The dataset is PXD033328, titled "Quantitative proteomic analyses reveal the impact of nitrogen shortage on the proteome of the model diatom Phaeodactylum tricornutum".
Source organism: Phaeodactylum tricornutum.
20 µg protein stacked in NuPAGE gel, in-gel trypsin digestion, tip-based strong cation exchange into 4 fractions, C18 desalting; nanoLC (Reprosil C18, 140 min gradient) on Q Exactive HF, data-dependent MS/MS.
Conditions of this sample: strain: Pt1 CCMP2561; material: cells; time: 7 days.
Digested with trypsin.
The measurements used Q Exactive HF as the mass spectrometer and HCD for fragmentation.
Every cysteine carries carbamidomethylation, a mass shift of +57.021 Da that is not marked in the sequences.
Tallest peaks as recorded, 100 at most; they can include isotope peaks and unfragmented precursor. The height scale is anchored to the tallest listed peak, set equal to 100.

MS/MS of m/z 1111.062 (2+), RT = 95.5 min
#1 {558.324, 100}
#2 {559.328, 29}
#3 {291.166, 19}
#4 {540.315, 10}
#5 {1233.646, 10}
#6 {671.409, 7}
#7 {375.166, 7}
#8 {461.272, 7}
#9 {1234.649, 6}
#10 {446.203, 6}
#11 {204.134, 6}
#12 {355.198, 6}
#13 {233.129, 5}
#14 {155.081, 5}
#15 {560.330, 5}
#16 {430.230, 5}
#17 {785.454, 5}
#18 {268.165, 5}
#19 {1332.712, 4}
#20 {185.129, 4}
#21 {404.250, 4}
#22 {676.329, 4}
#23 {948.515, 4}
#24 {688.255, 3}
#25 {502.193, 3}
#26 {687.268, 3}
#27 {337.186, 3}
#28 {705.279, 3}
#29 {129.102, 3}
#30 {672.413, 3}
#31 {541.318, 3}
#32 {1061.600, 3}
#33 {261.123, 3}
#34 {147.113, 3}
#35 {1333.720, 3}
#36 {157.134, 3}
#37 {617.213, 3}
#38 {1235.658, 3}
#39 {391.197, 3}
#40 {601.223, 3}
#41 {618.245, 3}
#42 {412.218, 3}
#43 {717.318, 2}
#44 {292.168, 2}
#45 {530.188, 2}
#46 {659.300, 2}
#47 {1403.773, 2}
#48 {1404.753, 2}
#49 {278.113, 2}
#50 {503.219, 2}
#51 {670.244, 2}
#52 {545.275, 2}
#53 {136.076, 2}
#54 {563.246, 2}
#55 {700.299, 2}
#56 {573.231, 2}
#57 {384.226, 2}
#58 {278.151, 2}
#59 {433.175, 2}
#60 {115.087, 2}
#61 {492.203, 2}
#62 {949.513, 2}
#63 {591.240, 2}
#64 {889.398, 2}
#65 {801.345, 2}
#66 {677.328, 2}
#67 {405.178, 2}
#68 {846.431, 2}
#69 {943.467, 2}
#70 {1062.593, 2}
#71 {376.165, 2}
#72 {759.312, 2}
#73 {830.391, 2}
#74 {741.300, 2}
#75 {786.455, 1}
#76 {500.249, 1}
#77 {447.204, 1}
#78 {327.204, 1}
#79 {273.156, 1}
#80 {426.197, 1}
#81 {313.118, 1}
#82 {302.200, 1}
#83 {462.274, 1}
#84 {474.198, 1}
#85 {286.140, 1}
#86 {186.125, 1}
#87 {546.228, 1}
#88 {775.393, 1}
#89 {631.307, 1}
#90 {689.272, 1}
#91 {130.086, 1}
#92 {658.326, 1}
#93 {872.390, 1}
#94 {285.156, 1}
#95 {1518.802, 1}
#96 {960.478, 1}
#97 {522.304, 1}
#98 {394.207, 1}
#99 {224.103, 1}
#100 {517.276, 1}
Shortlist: {"IASN(+0.98)GPYNAVGDLYNIPGLSGK": 0.95}
Molecular formula: C99H153N25O33
Backbone bonds with an ion: 13 of 21
From protein: Photosystem II extrinsic protein U, chloroplastic (psbU, Q84XB6)
Organism: Phaeodactylum tricornutum
Order not fixed by the main ion series: I1-A2, S3-A9, G11-D12
Labelled peaks: 129.102 y1-H2O, 130.086 y1-NH3, 136.076 Y immonium, 147.113 y1, 155.081 int(GP), 157.134 a2, 185.129 b2, 186.125 y2-H2O, 204.134 y2, 233.129 int(PY-CO), 261.123 int(PY), 268.165 int(IPG), 273.156 y3-H2O, 278.113 int(YN), 285.156 int(NAV), 286.140 int(GDL), 291.166 y3, 292.168 y3 iso1, 355.198 int(PGLS), 375.166 int(PYN), 391.197 int(LYN), 404.250 y4, 412.218 int(PGLSG), 426.197 b5-H2O, 433.175 int(N(+0.98)GPY), 446.203 int(PYNA), 447.204 int(PYNA) iso1, 461.272 y5, 462.274 y5 iso1, 540.315 y6-H2O, 541.318 y6-H2O iso1, 545.275 int(PYNAV), 558.324 y6, 559.328 y6 iso1, 560.330 y6 iso2, 671.409 y7, 672.413 y7 iso1, 785.454 y8, 786.455 y8 iso1, 801.345 b8-NH3, 889.398 b9, 948.515 y9, 949.513 y9 iso1, 1061.600 y10, 1233.646 y12, 1234.649 y12 iso1, 1235.658 y12 iso2, 1332.712 y13, 1333.720 y13 iso1